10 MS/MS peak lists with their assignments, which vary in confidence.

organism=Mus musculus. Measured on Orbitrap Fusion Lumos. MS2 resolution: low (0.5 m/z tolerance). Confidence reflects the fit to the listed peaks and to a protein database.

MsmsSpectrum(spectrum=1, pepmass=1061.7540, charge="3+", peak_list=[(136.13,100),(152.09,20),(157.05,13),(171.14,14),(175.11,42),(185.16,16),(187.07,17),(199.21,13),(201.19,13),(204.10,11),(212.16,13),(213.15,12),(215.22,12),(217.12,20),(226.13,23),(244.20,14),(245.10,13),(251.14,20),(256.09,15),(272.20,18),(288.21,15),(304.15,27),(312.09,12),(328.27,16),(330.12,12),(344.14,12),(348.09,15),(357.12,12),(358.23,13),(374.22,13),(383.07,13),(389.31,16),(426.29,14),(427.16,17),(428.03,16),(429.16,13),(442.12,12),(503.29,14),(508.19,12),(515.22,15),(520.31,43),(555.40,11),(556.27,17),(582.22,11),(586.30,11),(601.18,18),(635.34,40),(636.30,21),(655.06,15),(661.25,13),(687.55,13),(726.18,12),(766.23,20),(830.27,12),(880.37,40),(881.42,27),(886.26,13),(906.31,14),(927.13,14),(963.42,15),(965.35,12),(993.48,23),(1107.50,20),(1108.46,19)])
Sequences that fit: unknown

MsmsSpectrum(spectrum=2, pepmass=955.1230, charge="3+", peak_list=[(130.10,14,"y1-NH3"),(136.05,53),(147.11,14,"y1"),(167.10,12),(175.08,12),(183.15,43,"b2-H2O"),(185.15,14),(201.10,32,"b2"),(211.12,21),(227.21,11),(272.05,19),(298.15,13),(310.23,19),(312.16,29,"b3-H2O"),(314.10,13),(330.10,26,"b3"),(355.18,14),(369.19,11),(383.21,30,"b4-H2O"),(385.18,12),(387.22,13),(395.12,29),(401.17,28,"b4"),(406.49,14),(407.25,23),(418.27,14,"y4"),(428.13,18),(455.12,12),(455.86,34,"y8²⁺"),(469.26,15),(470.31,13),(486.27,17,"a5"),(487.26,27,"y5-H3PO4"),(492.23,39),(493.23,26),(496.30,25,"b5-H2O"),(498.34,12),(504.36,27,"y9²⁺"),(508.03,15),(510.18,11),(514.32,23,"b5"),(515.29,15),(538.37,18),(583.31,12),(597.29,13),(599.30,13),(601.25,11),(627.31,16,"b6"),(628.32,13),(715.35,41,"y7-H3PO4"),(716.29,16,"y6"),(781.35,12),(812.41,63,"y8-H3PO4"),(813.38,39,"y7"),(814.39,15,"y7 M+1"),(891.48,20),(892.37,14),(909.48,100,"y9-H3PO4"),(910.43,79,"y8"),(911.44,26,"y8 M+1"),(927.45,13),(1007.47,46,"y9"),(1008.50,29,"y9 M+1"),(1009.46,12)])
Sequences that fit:
  EAEALLQSMGLTTDSPIVPPPMS(ph)PSSK | 0.99
Organism: Mus musculus

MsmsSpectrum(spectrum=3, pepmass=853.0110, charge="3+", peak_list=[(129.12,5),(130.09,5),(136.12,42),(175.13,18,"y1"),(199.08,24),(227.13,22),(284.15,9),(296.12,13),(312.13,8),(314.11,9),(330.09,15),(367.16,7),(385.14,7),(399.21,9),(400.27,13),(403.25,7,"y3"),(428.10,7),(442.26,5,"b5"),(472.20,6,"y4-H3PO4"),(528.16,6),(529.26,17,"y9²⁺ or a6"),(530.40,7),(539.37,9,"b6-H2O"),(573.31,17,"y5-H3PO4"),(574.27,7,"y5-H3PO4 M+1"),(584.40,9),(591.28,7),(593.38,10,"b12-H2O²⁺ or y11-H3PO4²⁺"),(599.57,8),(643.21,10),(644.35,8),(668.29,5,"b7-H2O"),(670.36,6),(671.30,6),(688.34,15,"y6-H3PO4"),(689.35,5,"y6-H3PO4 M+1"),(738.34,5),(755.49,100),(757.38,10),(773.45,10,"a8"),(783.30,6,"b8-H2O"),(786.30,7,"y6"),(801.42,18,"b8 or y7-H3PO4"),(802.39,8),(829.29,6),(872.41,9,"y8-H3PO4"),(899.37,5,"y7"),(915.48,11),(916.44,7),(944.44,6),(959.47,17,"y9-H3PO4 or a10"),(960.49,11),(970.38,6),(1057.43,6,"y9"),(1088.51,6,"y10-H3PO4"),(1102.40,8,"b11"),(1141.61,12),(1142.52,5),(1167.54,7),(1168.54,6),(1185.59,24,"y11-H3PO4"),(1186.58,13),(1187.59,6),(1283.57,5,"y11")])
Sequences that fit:
  TGPGEDEDGEDTAPESALDTS(ph)LDR | 0.85
  TGPGEDEDGEDTAPESALDT(ph)SLDR | 0.10
Organism: Mus musculus

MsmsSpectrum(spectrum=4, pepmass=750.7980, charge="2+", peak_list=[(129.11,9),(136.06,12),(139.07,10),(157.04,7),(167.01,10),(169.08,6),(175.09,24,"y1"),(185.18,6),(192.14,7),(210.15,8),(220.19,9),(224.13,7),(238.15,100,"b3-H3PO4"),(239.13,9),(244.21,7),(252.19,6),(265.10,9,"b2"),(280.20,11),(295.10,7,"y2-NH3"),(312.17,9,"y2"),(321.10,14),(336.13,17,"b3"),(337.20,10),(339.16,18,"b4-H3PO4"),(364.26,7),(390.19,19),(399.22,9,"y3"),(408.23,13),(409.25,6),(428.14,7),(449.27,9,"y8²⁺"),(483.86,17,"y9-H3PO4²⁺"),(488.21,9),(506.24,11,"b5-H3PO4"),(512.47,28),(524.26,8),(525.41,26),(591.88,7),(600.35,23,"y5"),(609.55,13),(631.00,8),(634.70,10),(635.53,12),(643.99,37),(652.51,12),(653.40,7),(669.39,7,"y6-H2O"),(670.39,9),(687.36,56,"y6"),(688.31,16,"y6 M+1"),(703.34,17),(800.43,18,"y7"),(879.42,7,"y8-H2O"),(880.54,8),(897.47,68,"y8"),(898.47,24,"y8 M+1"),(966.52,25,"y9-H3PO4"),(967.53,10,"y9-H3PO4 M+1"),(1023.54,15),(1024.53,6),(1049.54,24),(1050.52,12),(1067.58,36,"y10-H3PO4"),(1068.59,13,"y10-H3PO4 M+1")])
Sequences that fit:
  S(ph)PATS(ph)PISSNSHR | 0.95
Organism: Mus musculus

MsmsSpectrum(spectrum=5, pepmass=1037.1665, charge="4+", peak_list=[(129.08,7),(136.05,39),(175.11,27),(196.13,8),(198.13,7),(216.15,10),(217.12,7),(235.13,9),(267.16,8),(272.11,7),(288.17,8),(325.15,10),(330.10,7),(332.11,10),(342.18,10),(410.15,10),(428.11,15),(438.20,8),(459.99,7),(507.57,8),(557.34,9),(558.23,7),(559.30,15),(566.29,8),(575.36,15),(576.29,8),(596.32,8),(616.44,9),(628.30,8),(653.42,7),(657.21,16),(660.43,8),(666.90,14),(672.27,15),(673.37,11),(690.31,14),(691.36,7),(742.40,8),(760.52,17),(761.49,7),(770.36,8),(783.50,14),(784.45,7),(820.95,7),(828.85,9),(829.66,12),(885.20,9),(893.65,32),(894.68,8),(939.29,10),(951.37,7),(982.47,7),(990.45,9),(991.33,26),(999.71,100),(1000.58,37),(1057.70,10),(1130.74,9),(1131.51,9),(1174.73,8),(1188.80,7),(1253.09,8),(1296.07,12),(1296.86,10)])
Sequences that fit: unassigned

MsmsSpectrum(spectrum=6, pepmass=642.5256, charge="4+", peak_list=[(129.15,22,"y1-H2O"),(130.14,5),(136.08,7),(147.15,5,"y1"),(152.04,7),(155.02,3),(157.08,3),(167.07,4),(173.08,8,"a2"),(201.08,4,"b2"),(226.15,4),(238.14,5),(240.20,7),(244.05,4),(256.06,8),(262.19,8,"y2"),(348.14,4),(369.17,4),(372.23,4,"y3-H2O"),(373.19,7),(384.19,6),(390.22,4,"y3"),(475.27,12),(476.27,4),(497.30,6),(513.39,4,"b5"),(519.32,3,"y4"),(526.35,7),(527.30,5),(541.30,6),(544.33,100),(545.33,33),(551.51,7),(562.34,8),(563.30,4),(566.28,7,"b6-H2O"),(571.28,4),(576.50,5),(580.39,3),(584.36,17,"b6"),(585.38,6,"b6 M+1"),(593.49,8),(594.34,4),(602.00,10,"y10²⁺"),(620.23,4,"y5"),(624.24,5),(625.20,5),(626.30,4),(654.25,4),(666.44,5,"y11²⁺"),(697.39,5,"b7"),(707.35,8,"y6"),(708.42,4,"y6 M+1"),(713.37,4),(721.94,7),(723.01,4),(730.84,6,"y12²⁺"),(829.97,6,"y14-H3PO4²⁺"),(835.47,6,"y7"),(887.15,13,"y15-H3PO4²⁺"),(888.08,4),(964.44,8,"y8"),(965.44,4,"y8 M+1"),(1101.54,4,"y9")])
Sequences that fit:
  AEKPSALNS(ph)EEETHEQSTEQDK | 0.98
Organism: Mus musculus

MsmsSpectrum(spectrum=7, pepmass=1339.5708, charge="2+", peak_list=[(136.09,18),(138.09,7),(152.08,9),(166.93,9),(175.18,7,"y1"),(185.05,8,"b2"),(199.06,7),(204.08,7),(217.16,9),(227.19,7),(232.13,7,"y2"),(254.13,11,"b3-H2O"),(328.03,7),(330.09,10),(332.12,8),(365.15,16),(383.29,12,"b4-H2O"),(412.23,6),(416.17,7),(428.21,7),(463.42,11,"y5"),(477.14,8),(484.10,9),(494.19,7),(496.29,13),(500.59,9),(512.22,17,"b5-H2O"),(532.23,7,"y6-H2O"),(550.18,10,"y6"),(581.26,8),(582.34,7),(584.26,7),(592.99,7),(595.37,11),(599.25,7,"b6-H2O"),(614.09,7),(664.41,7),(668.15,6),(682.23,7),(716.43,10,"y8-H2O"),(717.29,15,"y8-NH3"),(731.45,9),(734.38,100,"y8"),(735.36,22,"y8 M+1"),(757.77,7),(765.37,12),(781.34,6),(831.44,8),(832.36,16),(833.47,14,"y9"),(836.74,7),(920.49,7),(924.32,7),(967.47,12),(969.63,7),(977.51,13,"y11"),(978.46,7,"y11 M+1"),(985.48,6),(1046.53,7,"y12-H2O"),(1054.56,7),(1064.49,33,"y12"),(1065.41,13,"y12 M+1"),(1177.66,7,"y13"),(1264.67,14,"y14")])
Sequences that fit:
  SPSEESTTTTS(ph)PESISGSVPSSGSSGR | 0.25
  S(ph)PSEESTTTTSPESISGSVPSSGSSGR | 0.20
  SPS(ph)EESTTTTSPESISGSVPSSGSSGR | 0.20
  SPSEES(ph)TTTTSPESISGSVPSSGSSGR | 0.05

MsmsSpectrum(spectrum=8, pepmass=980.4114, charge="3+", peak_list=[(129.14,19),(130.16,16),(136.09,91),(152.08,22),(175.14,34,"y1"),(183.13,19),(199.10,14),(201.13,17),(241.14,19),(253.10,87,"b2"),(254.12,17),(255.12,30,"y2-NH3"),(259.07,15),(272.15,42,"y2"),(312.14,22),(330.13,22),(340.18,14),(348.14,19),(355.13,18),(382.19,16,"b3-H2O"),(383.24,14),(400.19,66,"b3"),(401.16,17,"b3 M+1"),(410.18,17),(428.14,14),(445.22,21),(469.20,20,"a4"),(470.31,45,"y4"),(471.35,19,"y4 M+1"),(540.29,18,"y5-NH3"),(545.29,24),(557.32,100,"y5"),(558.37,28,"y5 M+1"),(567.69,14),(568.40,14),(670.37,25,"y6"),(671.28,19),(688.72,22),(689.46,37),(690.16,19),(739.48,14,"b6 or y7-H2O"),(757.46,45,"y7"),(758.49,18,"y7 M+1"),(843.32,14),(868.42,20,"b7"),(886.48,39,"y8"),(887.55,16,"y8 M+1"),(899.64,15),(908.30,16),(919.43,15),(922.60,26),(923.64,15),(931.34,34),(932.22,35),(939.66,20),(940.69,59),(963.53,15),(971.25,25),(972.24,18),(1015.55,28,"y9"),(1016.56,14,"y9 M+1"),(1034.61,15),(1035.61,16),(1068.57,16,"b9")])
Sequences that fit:
  DHFPIEEAEEEDTSS(ph)QEESISPTPR | 0.35
  DHFPIEEAEEEDTS(ph)SQEESISPTPR | 0.35
  DHFPIEEAEEEDT(ph)SSQEESISPTPR | 0.30
Organism: Mus musculus

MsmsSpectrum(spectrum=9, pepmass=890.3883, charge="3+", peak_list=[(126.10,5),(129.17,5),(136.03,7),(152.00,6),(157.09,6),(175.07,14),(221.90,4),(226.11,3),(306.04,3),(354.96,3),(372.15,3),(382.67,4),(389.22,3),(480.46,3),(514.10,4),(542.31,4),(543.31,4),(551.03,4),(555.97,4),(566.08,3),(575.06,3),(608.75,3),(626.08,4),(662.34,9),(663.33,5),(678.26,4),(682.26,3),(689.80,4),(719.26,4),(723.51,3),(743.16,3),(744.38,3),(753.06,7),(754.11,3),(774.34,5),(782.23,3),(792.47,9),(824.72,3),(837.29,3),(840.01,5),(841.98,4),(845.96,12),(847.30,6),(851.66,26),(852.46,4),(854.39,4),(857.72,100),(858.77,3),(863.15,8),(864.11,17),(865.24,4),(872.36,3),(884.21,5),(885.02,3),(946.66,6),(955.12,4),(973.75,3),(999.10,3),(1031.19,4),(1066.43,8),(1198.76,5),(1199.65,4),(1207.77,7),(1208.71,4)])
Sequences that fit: unidentified

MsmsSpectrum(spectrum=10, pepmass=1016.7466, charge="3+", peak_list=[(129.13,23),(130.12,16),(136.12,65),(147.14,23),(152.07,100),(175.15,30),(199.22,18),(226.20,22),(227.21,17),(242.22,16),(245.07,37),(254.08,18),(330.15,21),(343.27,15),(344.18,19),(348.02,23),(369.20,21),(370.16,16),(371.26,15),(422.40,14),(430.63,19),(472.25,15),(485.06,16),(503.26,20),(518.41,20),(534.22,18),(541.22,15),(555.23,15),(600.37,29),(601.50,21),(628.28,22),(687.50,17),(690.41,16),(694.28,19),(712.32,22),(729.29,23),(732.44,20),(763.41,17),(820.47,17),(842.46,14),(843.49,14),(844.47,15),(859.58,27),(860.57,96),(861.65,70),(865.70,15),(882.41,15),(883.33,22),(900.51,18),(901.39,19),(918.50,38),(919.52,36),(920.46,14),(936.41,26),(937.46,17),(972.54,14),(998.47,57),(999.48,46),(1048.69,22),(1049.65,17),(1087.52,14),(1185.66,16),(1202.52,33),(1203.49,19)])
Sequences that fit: unidentified